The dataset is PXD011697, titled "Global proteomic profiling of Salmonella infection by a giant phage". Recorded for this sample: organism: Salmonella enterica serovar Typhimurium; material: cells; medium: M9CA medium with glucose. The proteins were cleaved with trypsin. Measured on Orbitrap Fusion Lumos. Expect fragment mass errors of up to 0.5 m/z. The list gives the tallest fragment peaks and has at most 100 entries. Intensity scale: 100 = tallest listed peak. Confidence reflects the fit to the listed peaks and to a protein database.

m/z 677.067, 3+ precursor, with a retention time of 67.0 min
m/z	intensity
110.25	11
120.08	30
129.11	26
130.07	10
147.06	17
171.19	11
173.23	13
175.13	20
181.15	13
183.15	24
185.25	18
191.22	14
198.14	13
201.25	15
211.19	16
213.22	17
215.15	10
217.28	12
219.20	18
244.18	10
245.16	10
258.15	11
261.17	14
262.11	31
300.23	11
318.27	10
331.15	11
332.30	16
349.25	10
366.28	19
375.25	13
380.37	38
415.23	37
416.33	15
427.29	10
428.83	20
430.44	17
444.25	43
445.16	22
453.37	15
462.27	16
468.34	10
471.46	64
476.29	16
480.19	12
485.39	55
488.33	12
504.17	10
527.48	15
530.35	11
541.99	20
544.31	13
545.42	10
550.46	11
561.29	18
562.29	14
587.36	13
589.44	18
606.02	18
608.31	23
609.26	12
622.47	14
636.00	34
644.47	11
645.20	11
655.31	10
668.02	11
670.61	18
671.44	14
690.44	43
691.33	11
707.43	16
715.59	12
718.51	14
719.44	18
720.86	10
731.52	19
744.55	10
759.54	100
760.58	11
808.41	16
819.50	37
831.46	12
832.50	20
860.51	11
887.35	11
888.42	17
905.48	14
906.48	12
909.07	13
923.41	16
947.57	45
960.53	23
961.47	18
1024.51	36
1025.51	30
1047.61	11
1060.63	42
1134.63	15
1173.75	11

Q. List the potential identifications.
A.
1. LVVRPGHPLLQETITLSR (near certain)

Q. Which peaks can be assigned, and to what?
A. 110.25 Imm-H; 175.13 y1; 213.22 b2; 244.18 y2-H2O; 262.11 y2; 375.25 y3; 380.37 b7 2+; 428.83 b8 2+; 468.34 b4; 476.29 y4; 485.39 b9 2+; 541.99 b10 2+; 587.36 y10 2+; 589.44 y5; 606.02 b11 2+; 622.47 b6; 636.00 y11 2+; 670.61 b12 2+; 690.44 y6; 691.33 y6 iso1; 720.86 b13 2+; 731.52 a7; 759.54 b7; 760.58 b7 iso1; 819.50 y7; 909.07 y16 2+; 947.57 y8; 1060.63 y9; 1173.75 y10

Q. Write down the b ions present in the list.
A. b2, b4, b6, b7, b8, b9, b10, b11, b12 and b13.

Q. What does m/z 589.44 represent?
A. m/z 589.44 represents y5, namely the last 5 residues (ITLSR), charge 1+.